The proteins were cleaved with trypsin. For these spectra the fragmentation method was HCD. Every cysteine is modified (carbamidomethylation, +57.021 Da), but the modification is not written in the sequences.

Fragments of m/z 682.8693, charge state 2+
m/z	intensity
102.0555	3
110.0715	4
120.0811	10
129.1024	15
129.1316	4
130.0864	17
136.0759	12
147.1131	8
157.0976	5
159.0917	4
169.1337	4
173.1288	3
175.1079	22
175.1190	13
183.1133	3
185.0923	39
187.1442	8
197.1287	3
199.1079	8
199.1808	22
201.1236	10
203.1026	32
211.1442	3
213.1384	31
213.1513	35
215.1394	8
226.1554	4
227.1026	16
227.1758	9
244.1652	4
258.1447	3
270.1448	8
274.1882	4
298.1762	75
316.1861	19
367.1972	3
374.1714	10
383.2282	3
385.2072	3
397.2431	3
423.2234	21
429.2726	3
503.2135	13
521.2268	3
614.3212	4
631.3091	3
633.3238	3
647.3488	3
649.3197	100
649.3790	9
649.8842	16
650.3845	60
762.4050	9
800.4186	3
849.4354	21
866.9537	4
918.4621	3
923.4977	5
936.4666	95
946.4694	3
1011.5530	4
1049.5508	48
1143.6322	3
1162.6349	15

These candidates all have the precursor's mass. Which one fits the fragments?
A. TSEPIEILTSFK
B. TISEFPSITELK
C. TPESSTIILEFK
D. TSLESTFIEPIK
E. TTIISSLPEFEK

Answer: E
Matching the b and y ions to the spectrum gives 1 for A, 2 for B, 4 for C, 1 for D and 11 for E.

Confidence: very strong
Fragment assignments: {"102.0555": "immonium E", "120.0811": "immonium F", "129.1024": "y1-H2O+", "130.0864": "y1-NH3+", "147.1131": "y1+", "173.1288": "int(IS-CO)", "175.1079": "a2+", "183.1133": "int(IS-H2O)", "185.0923": "b2-H2O+", "187.1442": "int(TI-CO)", "197.1287": "int(TI-H2O)", "199.1079": "int(PE-CO)", "199.1808": "int(II-CO)", "201.1236": "int(IS)", "203.1026": "b2+", "211.1442": "int(LP)", "215.1394": "int(TI)", "227.1026": "int(PE)", "227.1758": "int(II)", "258.1447": "y2-H2O+", "298.1762": "b3-H2O+", "316.1861": "b3+", "374.1714": "int(PEF)", "385.2072": "int(SSLP)", "423.2234": "y3+", "429.2726": "b4+", "503.2135": "int(PEFE)", "631.3091": "y5-H2O+", "649.3197": "y5+", "762.4050": "y6+", "849.4354": "y7+", "918.4621": "y8-H2O+", "936.4666": "y8+", "1049.5508": "y9+", "1162.6349": "y10+"}